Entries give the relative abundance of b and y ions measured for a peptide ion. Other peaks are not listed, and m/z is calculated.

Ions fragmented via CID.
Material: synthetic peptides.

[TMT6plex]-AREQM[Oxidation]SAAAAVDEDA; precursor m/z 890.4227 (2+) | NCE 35
545.779  0.094 = b8(2+),
581.298  0.156 = b9(2+),
586.351  0.031 = b3,
616.816  0.312 = b10(2+),
619.257  0.031 = y6,
666.351  0.219 = b11(2+),
714.410  0.094 = b4,
723.864  0.844 = b12(2+),
788.385  0.219 = b13(2+),
845.899  1.000 = b14(2+),
861.445  0.062 = b5,
1019.514  0.031 = b7,
1090.551  0.094 = b8,
1161.588  0.062 = b9,
1232.625  0.062 = b10,
1331.694  0.031 = b11

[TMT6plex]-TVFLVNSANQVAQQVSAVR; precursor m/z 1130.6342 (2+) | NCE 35
331.218  0.070 = b1,
345.224  0.020 = y3,
430.286  0.330 = b2,
432.257  0.110 = y4,
531.325  0.080 = y5,
577.355  0.610 = b3,
659.383  0.130 = y6,
690.439  0.730 = b4,
785.918  0.020 = y15(2+),
787.442  0.220 = y7,
789.507  0.680 = b5,
858.479  0.550 = y8,
903.550  0.410 = b6,
957.548  0.260 = y9,
990.582  0.220 = b7,
1061.619  0.130 = b8,
1085.606  0.150 = y10,
1175.662  0.110 = b9,
1199.649  0.310 = y11,
1270.686  0.260 = y12,
1303.721  0.180 = b10,
1357.718  0.430 = y13,
1402.789  0.290 = b11,
1471.761  1.000 = y14,
1473.826  0.230 = b12,
1570.830  0.520 = y15,
1601.885  0.160 = b13,
1683.914  0.260 = y16,
1729.943  0.070 = b14,
1829.012  0.170 = b15,
1830.982  0.290 = y17,
1916.044  0.030 = b16,
1930.051  0.120 = y18,
1987.081  0.040 = b17

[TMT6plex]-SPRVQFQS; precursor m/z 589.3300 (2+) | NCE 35
234.108  0.023 = y2,
317.202  0.182 = b1,
335.216  0.023 = b4(2+),
381.177  0.023 = y3,
399.245  0.102 = b5(2+),
431.233  0.023 = y7(2+),
472.779  0.193 = b6(2+),
509.235  0.034 = y4,
536.809  1.000 = b7(2+),
570.356  0.057 = b3,
669.424  0.045 = b4,
764.405  0.011 = y6,
797.483  0.068 = b5,
861.458  0.398 = y7,
944.552  0.068 = b6